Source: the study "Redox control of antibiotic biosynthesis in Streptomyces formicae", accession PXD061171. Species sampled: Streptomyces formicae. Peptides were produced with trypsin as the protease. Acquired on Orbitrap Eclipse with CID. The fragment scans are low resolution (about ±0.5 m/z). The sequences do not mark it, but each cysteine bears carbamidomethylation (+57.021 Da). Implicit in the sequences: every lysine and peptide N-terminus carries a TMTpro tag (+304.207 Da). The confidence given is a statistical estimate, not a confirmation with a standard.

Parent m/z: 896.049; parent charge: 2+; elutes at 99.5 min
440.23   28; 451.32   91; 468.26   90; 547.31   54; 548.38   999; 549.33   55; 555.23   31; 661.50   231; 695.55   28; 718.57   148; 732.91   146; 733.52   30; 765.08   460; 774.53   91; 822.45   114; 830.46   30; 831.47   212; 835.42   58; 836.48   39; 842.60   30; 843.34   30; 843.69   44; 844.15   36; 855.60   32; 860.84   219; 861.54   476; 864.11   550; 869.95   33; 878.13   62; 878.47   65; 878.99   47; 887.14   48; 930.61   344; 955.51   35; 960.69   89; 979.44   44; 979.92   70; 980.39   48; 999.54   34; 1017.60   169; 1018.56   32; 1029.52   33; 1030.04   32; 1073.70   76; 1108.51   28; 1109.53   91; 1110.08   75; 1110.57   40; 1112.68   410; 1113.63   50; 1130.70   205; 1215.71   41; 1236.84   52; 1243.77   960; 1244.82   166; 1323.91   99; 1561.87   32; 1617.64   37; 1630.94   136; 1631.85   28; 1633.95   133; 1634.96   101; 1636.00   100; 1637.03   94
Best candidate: YSYLVSLLPK
Confidence: almost certain
Competing matches: none
Intensity explained: 62%
Backbone bonds with an ion: 9 of 9
Species: Streptomyces formicae
Observed mass: 1790.083 Da
Stretches of unproven order: none
Peak labels: 548.38 [y2] | 1243.77 [b8] | 861.54 [y5] | 1112.68 [b7-H2O] | 930.61 [b5] | 661.50 [y3] | 831.47 [b4] | 1130.70 [b7] | 1017.60 [b6] | 1244.82 [b8 isotope] | 718.57 [b3] | 1323.91 [y9] | 774.53 [y4] | 451.32 [y1] | 468.26 [b1] | 960.69 [y6] | 1073.70 [y7] | 549.33 [y2 isotope] | 1236.84 [y8] | 1113.63 [b7-H2O isotope] | 887.14 [p-H2O²⁺] | 843.69 [y5-H2O] | 1215.71 [a8] | 999.54 [b6-H2O] | 1018.56 [b6 isotope] | 555.23 [b2] | 440.23 [a1]